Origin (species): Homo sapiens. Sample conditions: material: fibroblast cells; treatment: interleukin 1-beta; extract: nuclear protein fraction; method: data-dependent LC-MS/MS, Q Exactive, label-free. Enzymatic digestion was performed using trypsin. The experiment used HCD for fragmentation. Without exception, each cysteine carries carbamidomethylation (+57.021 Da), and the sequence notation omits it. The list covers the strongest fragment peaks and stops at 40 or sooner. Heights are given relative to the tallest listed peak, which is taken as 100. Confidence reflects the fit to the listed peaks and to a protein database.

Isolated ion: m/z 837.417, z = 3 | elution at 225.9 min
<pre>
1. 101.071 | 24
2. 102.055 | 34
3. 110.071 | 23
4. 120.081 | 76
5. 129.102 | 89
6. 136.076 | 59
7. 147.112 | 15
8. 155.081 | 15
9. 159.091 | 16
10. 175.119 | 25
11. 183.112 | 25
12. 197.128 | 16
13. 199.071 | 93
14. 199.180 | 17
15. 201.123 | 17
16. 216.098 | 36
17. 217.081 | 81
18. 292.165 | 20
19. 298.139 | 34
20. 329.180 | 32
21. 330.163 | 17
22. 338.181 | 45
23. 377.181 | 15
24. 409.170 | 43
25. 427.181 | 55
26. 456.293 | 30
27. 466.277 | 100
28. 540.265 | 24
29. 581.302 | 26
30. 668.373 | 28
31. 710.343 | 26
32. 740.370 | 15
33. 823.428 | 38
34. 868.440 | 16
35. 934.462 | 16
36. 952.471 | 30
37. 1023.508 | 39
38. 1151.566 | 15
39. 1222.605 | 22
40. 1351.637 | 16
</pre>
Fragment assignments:
m/z 101.071: immonium Q
m/z 102.055: immonium E
m/z 129.102: y_1-H2O
m/z 136.076: immonium Y
m/z 147.112: y_1
m/z 183.112: a_2
m/z 199.071: int. SE-H2O
m/z 201.123: int. LS
m/z 216.098: int. SQ
m/z 217.081: int. SE
m/z 292.165: int. YK
m/z 298.139: b_3
m/z 329.180: int. LSQ
m/z 330.163: int. SEL
m/z 409.170: b_4-H2O
m/z 427.181: b_4
m/z 466.277: y_3
m/z 540.265: b_5
m/z 581.302: y_4
m/z 710.343: y_5
m/z 740.370: y_12 2+
m/z 823.428: y_6
m/z 868.440: b_8
m/z 934.462: y_7-H2O
m/z 952.471: y_7
m/z 1023.508: y_8
m/z 1151.566: y_9
m/z 1222.605: y_10
m/z 1351.637: y_11
Match: [-17.0265]-QVSELSQLYKEAQAELEDYRK
Certainty: almost certain, 99%
Mods: cyclisation to pyroglutamate on the N-terminus; Calculated mass: 2509.2336 Da; Matched intensity: 78%; Order not shown by the fragments: Q1-S3, S6-L8, Y19-R20